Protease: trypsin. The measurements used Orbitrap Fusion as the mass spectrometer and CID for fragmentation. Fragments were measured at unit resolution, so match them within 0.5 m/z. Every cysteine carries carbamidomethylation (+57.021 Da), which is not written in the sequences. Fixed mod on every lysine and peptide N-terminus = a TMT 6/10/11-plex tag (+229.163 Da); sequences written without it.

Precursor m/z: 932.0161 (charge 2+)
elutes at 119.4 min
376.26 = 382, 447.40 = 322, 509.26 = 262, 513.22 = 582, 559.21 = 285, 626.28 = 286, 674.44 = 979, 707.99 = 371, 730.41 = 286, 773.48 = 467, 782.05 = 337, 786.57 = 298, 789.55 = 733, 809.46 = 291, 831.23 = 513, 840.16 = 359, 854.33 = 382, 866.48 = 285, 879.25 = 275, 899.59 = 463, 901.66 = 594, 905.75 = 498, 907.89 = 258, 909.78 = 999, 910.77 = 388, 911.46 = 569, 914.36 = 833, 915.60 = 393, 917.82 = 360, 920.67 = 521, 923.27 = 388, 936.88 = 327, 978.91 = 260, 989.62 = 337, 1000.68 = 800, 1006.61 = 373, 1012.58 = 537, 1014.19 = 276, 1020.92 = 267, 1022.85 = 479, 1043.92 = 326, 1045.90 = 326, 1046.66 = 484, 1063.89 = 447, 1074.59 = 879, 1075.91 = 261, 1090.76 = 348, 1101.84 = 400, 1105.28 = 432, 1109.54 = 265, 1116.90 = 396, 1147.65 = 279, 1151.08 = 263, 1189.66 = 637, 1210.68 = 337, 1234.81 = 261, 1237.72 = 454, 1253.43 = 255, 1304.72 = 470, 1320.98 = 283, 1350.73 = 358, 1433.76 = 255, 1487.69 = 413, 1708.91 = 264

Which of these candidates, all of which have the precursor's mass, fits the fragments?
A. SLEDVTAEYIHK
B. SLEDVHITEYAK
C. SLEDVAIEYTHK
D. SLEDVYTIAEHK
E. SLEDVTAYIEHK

Select A (SLEDVTAEYIHK).

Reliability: near certain
Fragment assignments:
* 674.44 = b4
* 1074.59 = b8
* 789.55 = y4
* 1189.66 = y8
* 513.22 = y2
* 1304.72 = y9
* 773.48 = b5
* 1237.72 = b9
* 1487.69 = b11
* 923.27 = parent-H2O 2+
* 376.26 = y1
* 1350.73 = b10
* 1090.76 = y7
* 989.62 = y6
* 626.28 = y3
* 559.21 = b3
* 1433.76 = y10